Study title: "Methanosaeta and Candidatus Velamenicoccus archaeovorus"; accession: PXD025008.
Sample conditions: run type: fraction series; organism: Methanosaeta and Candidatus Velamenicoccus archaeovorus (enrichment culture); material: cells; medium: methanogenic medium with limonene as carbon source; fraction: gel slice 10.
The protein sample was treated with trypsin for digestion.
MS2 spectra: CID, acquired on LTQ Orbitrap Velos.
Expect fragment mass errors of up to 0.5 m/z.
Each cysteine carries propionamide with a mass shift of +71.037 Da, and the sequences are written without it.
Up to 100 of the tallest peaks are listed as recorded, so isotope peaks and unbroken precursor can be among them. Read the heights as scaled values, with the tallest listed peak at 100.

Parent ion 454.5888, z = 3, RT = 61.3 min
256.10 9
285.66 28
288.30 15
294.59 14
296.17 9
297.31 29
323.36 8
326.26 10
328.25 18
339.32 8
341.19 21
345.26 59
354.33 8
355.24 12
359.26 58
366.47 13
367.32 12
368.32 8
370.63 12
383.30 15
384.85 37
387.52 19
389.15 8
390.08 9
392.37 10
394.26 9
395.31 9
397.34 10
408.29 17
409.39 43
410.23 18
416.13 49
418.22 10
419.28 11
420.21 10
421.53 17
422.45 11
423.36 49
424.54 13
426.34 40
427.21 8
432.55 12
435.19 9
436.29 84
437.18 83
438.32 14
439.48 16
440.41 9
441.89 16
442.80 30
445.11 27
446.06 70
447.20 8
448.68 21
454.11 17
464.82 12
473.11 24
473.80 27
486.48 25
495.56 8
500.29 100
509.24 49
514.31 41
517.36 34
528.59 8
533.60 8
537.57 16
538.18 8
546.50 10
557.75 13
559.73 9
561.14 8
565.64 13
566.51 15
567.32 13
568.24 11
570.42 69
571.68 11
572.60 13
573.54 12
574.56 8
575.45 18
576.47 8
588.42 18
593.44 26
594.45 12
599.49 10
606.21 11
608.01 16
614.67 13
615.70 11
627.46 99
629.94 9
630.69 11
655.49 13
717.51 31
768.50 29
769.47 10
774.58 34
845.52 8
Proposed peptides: {"RLEDLFATAGLR": "high, 99%"}
Formula: C60H100N18O18; Theoretical neutral mass: 1360.7463 Da; Error: -1.3 ppm; Matched intensity: 24%; Bond coverage: 6 of 11; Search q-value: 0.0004
Ion assignments: b(9)-H2O^2+ or y(5)-NH3 = 500.29, b(5) = 627.46, y(3) = 345.26, b(7)^2+ = 423.36, b(9)^2+ = 509.24, b(4) = 514.31, y(5) = 517.36, b(6) = 774.58, y(6) = 588.42, y(3)-NH3 = 328.25, y(2) = 288.30, b(7) = 845.52